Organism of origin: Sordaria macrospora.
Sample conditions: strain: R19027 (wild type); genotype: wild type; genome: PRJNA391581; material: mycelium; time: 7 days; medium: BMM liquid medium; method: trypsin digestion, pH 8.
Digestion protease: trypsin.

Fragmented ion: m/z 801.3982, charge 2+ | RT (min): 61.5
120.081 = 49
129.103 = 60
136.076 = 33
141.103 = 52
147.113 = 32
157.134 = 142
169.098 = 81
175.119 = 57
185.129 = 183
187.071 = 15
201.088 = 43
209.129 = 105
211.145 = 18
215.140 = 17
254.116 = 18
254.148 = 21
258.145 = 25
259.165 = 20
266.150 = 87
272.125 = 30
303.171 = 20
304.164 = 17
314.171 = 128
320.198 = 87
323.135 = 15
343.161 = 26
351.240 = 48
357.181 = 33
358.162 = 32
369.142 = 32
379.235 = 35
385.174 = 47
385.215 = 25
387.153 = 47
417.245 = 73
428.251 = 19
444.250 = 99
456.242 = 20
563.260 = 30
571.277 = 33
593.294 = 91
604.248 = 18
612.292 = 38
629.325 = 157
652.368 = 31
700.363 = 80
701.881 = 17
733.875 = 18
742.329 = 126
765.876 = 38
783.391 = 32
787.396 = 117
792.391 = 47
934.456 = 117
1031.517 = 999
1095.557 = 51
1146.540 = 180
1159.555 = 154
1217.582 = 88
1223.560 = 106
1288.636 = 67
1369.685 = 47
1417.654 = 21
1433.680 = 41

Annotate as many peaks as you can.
[(175.119, "y1"), (304.164, "y2"), (417.245, "y3"), (629.325, "y5"), (700.363, "y6"), (787.396, "y7"), (934.456, "y8"), (1031.517, "y9"), (1146.540, "y10"), (1217.582, "y11"), (1417.654, "y13"), (765.876, "y14++"), (185.129, "b2"), (314.171, "b3"), (456.242, "b5"), (571.277, "b6"), (612.292, "y5-NH3"), (157.134, "a2"), (428.251, "a5"), (792.391, "precursor-H2O++"), (141.103, "internal-AP-CO"), (169.098, "internal-AP"), (187.071, "internal-AD"), (201.088, "internal-EA"), (254.116, "internal-EAA-H2O"), (272.125, "internal-EAA"), (358.162, "internal-DLE"), (387.153, "internal-EAAD"), (120.081, "imm(F)")]

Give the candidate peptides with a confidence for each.
ALEAADPFSAPDLER
Assignment confidence: near certain

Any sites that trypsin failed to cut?
None.

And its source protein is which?
Involucrin repeat protein (SMACR_04816, A0A8S8ZXQ8), residues 4880 to 4894.

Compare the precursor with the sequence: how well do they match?
The m/z calculates to 801.3939, so the error is +5.3 ppm.

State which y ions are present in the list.
y1, y2, y3, y5, y6, y7, y8, y9, y10, y11, y13 and y14.